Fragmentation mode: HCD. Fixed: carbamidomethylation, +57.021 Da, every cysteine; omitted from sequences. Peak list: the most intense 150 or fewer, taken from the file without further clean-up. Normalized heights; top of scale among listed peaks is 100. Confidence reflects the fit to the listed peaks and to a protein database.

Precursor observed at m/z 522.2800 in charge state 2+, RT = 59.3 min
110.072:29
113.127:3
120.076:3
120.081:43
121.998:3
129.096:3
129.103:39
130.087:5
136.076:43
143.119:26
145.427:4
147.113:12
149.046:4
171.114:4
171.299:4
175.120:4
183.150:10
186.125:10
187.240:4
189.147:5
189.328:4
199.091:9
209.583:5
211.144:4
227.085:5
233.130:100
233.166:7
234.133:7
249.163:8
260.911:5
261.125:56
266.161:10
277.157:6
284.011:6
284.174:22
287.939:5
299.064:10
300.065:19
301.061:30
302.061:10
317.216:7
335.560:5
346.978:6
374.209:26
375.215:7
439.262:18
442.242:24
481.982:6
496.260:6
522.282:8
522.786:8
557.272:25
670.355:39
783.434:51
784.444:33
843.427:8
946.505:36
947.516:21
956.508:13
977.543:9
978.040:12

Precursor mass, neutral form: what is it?
It is 1042.545 Da, since (m/z − 1.00728) × 2 gives that value.

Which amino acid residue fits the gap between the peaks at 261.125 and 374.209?
Difference 113.084, in line with leucine or isoleucine (L/I) (residue mass 113.084).

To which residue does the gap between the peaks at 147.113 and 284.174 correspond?
That is a gap of 137.061, so it matches histidine (H) (residue mass 137.059).

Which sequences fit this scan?
- PYLIDGTHK, 0.90

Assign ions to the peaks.
mz,ion
147.11,y_1+
284.17,y_2+
442.24,y_4+
557.27,y_5+
670.36,y_6+
783.43,y_7+
946.51,y_8+
261.13,b_2+
374.21,b_3+
129.10,y_1-H2O+
130.09,y_1-NH3+
266.16,y_2-H2O+
233.13,a_2+
522.28,precursor++
249.16,internal YL-CO
277.16,internal YL
110.07,immonium H
136.08,immonium Y
234.13,a_2+ isotope
375.22,b_3+ isotope
522.79,precursor++ isotope
784.44,y_7+ isotope
947.52,y_8+ isotope

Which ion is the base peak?
At m/z 233.130: a_2+, corresponding to the first 2 residues (PY), charge 1+, minus CO.

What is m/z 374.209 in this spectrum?
At m/z 374.209: b_3+, corresponding to the first 3 residues (PYL), charge 1+.

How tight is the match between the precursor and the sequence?
Against the calculated m/z of 522.2796, the error is +0.7 ppm.

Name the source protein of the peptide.
Glutathione S-transferase Mu 2 (GSTM2, P28161), residues 61 to 69.